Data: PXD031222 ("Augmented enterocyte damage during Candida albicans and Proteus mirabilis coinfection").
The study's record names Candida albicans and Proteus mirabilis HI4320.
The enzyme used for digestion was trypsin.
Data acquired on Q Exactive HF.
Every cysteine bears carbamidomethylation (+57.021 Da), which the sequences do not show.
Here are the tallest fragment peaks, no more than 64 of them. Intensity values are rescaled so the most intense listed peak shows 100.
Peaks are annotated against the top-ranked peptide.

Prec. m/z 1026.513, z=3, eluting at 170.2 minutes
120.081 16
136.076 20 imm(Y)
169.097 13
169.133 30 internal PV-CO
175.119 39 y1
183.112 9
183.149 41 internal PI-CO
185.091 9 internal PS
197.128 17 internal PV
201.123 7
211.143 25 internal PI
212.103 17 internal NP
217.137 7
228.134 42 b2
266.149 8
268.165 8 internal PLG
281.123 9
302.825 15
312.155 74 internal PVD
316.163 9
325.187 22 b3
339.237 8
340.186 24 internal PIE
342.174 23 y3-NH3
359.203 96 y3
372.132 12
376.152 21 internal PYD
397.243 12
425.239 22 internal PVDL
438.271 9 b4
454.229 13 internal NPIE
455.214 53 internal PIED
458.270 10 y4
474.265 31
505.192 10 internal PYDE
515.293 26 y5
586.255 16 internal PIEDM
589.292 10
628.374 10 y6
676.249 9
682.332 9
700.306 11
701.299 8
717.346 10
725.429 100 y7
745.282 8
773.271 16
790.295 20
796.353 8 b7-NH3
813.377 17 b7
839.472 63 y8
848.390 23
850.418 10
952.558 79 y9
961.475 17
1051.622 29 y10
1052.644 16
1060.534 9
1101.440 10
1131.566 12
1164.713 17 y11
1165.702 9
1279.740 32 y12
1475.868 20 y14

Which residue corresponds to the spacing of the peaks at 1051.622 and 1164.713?
The gap is 113.091, which matches leucine or isoleucine (L/I), residue mass 113.084.

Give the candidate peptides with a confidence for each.
INPIEDMPYDENGNPVDLVLNPLGVPSR (very high, 99%)

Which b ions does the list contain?
b2, b3, b4 and b7.

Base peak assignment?
m/z 725.429 corresponds to y7, i.e. the last 7 residues (PLGVPSR), charge 1+.

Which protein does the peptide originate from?
DNA-directed RNA polymerase subunit beta (rpoB, B4EYU9, Proteus mirabilis), residues 1079 to 1106.

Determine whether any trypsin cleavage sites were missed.
No missed cleavages.